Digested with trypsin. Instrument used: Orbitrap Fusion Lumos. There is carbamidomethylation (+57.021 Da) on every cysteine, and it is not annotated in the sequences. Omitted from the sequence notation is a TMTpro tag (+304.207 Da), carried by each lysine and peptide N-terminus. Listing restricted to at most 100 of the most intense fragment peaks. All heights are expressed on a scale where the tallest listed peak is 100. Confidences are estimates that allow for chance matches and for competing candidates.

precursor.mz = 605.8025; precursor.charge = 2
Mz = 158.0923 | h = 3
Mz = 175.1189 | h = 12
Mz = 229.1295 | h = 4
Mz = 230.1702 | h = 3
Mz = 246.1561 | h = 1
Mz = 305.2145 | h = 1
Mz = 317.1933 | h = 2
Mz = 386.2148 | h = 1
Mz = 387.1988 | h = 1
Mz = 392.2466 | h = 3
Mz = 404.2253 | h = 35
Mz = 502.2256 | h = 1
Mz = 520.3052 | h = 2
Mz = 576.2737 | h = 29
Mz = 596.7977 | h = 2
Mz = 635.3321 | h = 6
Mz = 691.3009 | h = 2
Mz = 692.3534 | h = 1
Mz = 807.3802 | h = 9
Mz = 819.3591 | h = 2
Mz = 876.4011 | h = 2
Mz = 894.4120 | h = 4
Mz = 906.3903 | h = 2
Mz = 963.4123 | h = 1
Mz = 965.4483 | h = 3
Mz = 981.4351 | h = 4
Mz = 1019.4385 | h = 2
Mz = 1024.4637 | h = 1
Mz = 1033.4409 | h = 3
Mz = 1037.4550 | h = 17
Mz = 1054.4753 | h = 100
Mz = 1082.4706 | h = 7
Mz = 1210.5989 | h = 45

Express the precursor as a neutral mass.
Subtract 1.00728 from the m/z and multiply the result by 2: 1209.590 Da.

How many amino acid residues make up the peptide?
9 residues long.

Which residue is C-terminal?
R = arginine.

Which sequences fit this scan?
SQDGDSAAR (near certain)

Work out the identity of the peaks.
prec = 1210.5989, y4 = 404.2253, y6 = 576.2737, y1 = 175.1189, b5 = 807.3802, b3 = 635.3321, b6 = 894.4120, y2-NH3 = 229.1295, b1 = 392.2466, b7 = 965.4483, y1-NH3 = 158.0923, b2 = 520.3052, y7 = 691.3009, b6-H2O = 876.4011, prec-H2O(2+) = 596.7977, y8 = 819.3591, y3 = 317.1933, whole tag = 305.2145, b4 = 692.3534, y4-H2O = 386.2148, y4-NH3 = 387.1988, y2 = 246.1561, y5-NH3 = 502.2256

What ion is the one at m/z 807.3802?
Ion: b5. m/z: 807.3802. Corresponds to the first 5 residues (SQDGD), charge 1+.

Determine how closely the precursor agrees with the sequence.
m/z calculated: 605.8028. Resulting error: -0.5 ppm.